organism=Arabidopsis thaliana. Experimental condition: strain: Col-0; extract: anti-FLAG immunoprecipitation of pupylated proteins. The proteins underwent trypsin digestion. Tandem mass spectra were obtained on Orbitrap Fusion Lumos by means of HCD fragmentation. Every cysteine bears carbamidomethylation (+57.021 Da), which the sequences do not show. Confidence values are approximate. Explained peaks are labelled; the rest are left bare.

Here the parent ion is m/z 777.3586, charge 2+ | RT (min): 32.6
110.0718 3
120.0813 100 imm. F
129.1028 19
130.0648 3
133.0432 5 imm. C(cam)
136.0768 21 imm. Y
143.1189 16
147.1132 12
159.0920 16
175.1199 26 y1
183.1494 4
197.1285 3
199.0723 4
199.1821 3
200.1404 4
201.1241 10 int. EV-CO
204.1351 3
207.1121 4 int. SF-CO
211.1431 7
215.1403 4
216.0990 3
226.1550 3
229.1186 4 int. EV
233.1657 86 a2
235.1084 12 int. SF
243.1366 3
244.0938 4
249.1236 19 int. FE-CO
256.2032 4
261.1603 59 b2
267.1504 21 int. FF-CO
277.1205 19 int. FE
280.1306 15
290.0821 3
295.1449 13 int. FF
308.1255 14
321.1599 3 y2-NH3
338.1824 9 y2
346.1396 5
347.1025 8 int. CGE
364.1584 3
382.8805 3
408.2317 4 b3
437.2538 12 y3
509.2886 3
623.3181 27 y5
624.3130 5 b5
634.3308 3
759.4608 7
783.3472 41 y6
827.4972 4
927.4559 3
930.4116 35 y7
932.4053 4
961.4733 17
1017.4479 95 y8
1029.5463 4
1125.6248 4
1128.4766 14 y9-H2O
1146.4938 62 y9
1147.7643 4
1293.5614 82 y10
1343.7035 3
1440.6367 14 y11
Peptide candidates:
#1 IFFESFCGEVYR (confidence 99%)
Modifications: only the fixed ones
Formula: C73H100N16O20S
Monoisotopic mass: 1552.7021 Da
Cleavages seen: 10 of 11
Order taken from the database: G8-E9